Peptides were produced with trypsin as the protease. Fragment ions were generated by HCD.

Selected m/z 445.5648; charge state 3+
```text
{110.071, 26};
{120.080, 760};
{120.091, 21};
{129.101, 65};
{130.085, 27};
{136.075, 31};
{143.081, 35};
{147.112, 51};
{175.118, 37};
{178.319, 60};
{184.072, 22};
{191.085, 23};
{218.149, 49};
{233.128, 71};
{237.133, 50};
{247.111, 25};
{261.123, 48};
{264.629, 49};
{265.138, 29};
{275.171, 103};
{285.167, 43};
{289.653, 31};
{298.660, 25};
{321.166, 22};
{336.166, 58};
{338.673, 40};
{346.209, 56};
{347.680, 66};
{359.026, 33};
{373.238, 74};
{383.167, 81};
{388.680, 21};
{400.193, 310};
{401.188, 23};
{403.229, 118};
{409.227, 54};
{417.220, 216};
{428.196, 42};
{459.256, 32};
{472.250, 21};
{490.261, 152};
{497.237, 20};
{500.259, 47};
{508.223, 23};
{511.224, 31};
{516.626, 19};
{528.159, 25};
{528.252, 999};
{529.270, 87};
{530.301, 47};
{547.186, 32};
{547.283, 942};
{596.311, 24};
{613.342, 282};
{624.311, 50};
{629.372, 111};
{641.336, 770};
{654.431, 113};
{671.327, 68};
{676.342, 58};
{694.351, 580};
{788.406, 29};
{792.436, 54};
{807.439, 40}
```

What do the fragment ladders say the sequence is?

The precursor m/z of 445.5648 at charge 3+ translates to a neutral mass of 1333.673 Da.

y ions read from the C-terminal end; the starting point is water plus a proton (19.018):
y1 147.112: +128.094 = K
y2 218.149: +71.037 = A
y3 275.171: +57.022 = G
y4 346.209: +71.038 = A
y5 403.229: +57.020 = G
y6 490.261: +87.032 = S
y7 547.283: +57.022 = G
y8 694.351: +147.068 = F
y9 807.439: +113.088 = L/I
From the end of the y ladder to the whole peptide (MH+): 527.24 = a gap of unknown composition

With a proton (1.007) as the starting point, the b ladder from the N-terminus reads:
b2 285.167: +284.160 = a gap that could be Q + R
b3 400.193: +115.026 = D
b4 528.252: +128.059 = Q
b5 641.336: +113.084 = L/I
b6 788.406: +147.070 = F

These steps get as far as [284.160]DQLFGSGAGAK, leaving the gaps open. Any L could be I.

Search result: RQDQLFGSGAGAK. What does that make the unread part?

Gap 284.160 -> RQ (284.160)
Whole peptide: calculated 1333.674 Da, measured 1333.673.

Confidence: 99%
Labelled peaks: immonium F 120.080, y1-18 129.101, y1-17 130.085, y1 147.112, y2 218.149, b4^2 264.629, y7-18^2 265.138, y3 275.171, b2 285.167, y8-18^2 338.673, y4 346.209, y8^2 347.680, b3-17 383.167, b3 400.193, y5 403.229, y6-18 472.250, y6 490.261, a4 500.259, b4-17 511.224, b4 528.252, y7-18 529.270, y7 547.283, a5 613.342, b5-17 624.311, b5 641.336, y8-18 676.342, y8 694.351, b6 788.406, y9 807.439